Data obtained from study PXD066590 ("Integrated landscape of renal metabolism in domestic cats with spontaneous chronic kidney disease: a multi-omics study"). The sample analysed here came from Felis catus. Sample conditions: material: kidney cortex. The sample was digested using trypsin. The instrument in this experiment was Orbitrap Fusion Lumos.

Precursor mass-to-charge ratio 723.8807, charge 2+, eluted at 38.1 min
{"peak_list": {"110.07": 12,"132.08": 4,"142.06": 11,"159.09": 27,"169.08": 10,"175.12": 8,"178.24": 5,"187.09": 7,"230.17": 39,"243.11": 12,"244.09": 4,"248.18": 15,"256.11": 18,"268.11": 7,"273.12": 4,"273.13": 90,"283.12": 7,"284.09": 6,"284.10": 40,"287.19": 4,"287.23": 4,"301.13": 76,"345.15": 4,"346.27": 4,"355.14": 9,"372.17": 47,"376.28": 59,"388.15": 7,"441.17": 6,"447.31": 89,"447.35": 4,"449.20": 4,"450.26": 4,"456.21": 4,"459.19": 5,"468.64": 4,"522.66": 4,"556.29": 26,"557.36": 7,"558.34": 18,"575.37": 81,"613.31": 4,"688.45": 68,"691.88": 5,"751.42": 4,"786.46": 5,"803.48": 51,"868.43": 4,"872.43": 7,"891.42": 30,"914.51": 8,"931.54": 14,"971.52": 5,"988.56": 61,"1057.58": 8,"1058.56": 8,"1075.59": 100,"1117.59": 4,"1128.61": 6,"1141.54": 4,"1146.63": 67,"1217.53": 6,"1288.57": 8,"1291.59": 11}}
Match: NWASGQDLQAK(+229.16), 0.99
Formula: C60[13C]4H100N17[15N]O20
Precursor error: +0.2 ppm
Intensity explained: 79%
Bond coverage: 9 of 10
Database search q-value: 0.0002
Source protein: NADH dehydrogenase [ubiquinone] 1 alpha subcomplex subunit 7 (A0ABI8ASK4)
Residues: 13-23
Taxon: Felis catus
Stretches of unproven order: N1-W2
Explained peaks:
1075.59: y8
273.13: a2
447.31: y2
575.37: y3
301.13: b2
688.45: y4
1146.63: y9
988.56: y7
376.28: y1
803.48: y5
372.17: b3
284.10: b2-NH3
230.17: cleaved tag
159.09: immonium W
558.34: y3-NH3
931.54: y6
355.14: b3-NH3
1057.58: y8-H2O
1058.56: y8-NH3
914.51: y6-NH3
283.12: b2-H2O
557.36: y3-H2O
388.15: int. SGQD
1128.61: y9-H2O
971.52: y7-NH3
459.19: b4
244.09: int. QD
345.15: int. WAS
273.12: int. SGQ